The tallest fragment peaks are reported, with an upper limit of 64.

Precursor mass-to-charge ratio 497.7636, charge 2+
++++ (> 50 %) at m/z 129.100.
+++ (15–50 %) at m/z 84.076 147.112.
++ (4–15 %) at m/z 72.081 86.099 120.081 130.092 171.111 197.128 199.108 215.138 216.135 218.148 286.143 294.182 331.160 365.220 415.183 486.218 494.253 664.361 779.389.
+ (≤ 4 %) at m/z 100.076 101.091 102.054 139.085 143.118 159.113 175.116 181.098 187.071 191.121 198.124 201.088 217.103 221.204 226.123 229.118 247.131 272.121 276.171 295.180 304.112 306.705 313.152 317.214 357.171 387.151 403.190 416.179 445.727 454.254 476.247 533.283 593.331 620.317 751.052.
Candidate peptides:
* SKDAVEAFK, 99%
Modifications: none
Elemental formula: C44H71N11O15
Precursor error: -0.5 ppm
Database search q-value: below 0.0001
Neutral mass: 993.513 Da
Peaks accounted for: [(72.081, "imm(V)"), (102.054, "imm(E)"), (120.081, "imm(F)"), (147.112, "y1"), (198.124, "b2-H2O"), (199.108, "b2-NH3"), (216.135, "b2"), (276.171, "y2-H2O"), (294.182, "y2"), (313.152, "b3-H2O"), (331.160, "b3"), (365.220, "y3"), (415.183, "int DAVE"), (445.727, "y8-NH3^2"), (454.254, "y8^2"), (476.247, "y4-H2O"), (494.253, "y4"), (593.331, "y5"), (664.361, "y6"), (779.389, "y7")]

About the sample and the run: The study covers Streptococcus pneumoniae TIGR4 and Streptococcus pneumoniae D39. Filtered lysates separated on Superdex 75 SEC; fractions 4-5 concentrated (10 kDa cutoff), run on 12% SDS-PAGE, Coomassie-stained bands excised and trypsin-digested; LC-MS/MS on Q Exactive HF. Sample conditions: strain: D39; genotype: wild type; material: cell lysate; extract: size-exclusion fractions 4-5, >10 kDa, SDS-PAGE band. Proteins were digested with trypsin. The spectra were recorded on Q Exactive HF.